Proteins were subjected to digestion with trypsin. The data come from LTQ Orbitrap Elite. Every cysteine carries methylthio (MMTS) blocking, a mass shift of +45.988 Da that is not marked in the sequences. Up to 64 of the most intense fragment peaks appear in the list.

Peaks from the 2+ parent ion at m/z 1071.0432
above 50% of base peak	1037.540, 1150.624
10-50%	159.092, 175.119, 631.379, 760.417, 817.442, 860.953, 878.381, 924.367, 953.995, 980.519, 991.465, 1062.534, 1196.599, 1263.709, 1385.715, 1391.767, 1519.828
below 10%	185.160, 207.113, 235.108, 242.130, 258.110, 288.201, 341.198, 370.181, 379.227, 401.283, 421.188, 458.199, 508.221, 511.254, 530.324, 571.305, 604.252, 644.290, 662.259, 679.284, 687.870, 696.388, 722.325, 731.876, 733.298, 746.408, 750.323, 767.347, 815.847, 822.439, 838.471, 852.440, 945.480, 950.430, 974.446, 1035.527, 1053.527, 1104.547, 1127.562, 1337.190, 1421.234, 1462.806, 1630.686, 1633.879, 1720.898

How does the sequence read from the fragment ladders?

The neutral mass calculated from the precursor m/z 1071.0432 and charge 2+ is 2140.072 Da.

y ladder as read from the C-terminus, with water plus a proton (19.018) as the base:
y1 175.119: +156.101 = R
y2 288.201: +113.082 = L/I
y(n) 631.379: +343.178 = unidentified residues
y(n) 746.408: +115.029 = D
y(n) 980.519: +234.111 = maybe A + Y, or F + S, or H + P; order not shown
y(n) 1037.540: +57.021 = G
y(n) 1150.624: +113.084 = L/I
y(n) 1263.709: +113.085 = L/I
y(n) 1391.767: +128.058 = Q
y(n) 1462.806: +71.039 = A
y(n) 1519.828: +57.022 = G
y(n) 1633.879: +114.051 = N
y(n) 1720.898: +87.019 = S
Spacing between the final y ion and MH+: 420.18 = unidentified residues

b series, read from the N-terminus, beginning at a proton (1.007):
b2 235.108: +234.101 = maybe A + Y, or F + S, or H + P; order not shown
b3 421.188: +186.080 = W
b4 508.221: +87.033 = S
b6 679.284: +171.063 = maybe G + N; order not shown
b7 750.323: +71.039 = A
b8 878.381: +128.058 = Q
b9 991.465: +113.084 = L/I
b10 1104.547: +113.082 = L/I

These steps get as far as <gap 234.101>WSNGAQLLG<gap 234.111>D<gap 343.178>LR, leaving the gaps open. L stands for leucine or isoleucine, which have the same mass.

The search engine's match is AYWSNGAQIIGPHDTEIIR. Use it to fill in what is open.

AY weighs 234.100, for the gap of 234.101.
PH weighs 234.112, for the gap of 234.111.
TEI weighs 343.174, for the gap of 343.178.
Peptide mass: 2140.070 Da (calculated).

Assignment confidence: 99%
Peaks accounted for:
Imm-W 159.092
y1 175.119
a2 207.113
b2 235.108
y2 288.201
b3 421.188
b4 508.221
b5-18 604.252
y5 631.379
b6-17 662.259
b6 679.284
y12-17(2+) 687.870
y12(2+) 696.388
a7 722.325
b7-17 733.298
y6 746.408
b7 750.323
y14(2+) 760.417
y15(2+) 817.442
y16-17(2+) 852.440
y16(2+) 860.953
b8 878.381
y17-17(2+) 945.480
y17(2+) 953.995
b9-17 974.446
y8 980.519
b9 991.465
y18(2+) 1035.527
y9 1037.540
precursor-17(2+) 1062.534
b10 1104.547
y10 1150.624
y11 1263.709
y12 1391.767
y13 1462.806
y14 1519.828
y15 1633.879
y16 1720.898